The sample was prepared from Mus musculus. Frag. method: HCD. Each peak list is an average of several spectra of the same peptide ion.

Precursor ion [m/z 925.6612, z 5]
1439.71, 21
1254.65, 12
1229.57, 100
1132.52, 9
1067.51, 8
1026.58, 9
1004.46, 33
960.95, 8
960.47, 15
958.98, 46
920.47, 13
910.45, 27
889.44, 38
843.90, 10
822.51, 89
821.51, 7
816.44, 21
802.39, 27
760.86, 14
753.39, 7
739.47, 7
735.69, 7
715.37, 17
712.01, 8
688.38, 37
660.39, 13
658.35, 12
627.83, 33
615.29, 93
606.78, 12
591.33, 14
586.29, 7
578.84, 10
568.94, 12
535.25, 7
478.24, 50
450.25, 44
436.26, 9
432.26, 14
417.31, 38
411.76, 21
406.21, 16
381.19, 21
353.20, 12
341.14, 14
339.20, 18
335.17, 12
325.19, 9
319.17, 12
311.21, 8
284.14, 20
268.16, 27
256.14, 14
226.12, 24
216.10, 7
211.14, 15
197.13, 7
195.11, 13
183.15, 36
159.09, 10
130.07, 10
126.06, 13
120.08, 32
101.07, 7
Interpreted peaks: [(319.17, "y3 +GSR"), (432.26, "y4 +L"), (658.35, "y6 +PE"), (715.37, "y7 +G"), (889.44, "y9 +SS"), (1004.46, "y10 +D"), (1132.52, "y11 +Q"), (1229.57, "y12 +P"), (615.29, "y12(2+)"), (1439.71, "y14 +PI"), (910.45, "y17(2+) +PPW"), (958.98, "y18(2+) +P"), (417.31, "b1 +(itraq4)-K(itraq4)"), (739.47, "b5"), (920.47, "b6 +T(ph)"), (760.86, "b12(2+)"), (606.78, "y12-NH3(2+)"), (822.51, "b6-H3PO4"), (411.76, "b6-H3PO4(2+)"), (1254.65, "b10-H3PO4"), (627.83, "b10-H3PO4(2+)"), (1067.51, "b18-H2O(2+)"), (183.15, "internal PL-CO"), (195.11, "internal PP"), (211.14, "internal PL"), (216.10, "internal SQ"), (226.12, "internal PQ"), (256.14, "internal PW-CO"), (268.16, "internal PLG"), (284.14, "internal PW"), (339.20, "internal IPQ"), (341.14, "internal PQD"), (381.19, "internal PPW"), (436.26, "internal PIPQ"), (478.24, "internal PPPW"), (586.29, "internal PATTSQ"), (591.33, "internal PPWPI"), (688.38, "internal PPPWPI"), (101.07, "Q immonium"), (120.08, "F immonium"), (159.09, "W immonium")]
Possible identities:
  (itraq4)-K(itraq4)PPGAT(ph)PPGT(ph)PATTSQLTAFPLGAPPPWPIPQDSSGPELGSR (prob. 0.90)
Modified residues: an iTRAQ 4-plex tag on the N-terminus, an iTRAQ 4-plex tag on K1, phosphorylation on T6 and phosphorylation on T10
Molecular formula: C197[13C]6H317N51[15N]2O66P2
Monoisotopic mass: 4623.2695 Da
Explained intensity: 78%
Backbone bonds with an ion: 15 of 41
Organism: Mus musculus